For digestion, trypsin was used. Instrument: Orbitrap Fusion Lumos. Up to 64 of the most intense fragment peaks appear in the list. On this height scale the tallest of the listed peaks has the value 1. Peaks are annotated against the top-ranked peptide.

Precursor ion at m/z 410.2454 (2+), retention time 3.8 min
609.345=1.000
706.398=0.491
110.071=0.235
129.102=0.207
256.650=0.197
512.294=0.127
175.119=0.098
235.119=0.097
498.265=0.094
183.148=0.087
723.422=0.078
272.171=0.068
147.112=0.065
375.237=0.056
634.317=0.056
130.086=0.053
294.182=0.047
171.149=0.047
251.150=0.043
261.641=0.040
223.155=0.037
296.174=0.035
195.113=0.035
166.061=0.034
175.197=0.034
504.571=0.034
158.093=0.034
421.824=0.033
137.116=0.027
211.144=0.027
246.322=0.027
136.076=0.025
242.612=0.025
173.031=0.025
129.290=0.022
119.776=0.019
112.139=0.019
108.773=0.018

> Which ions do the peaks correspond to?
y1 +R 175.119 | y3 +SL 375.237 | y4 +H 512.294 | y4²⁺ 256.650 | y5 +P 609.345 | y6 +P 706.398 | b2 +IP 211.144 | y1-NH3 158.093 | y5-H2O²⁺ 296.174 | a2 183.148 | PP internal 195.113 | PH internal 235.119 | imm(H) 110.071

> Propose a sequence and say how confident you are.
#1 IPPHSLR	good

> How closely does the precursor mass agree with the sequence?
Referenced to the computed m/z of 410.2454, the error is 0.0 ppm.

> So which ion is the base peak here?
m/z 609.345 is labelled y5, which refers to the last 5 residues (PHSLR), charge 1+.

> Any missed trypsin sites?
Missed cleavages: none.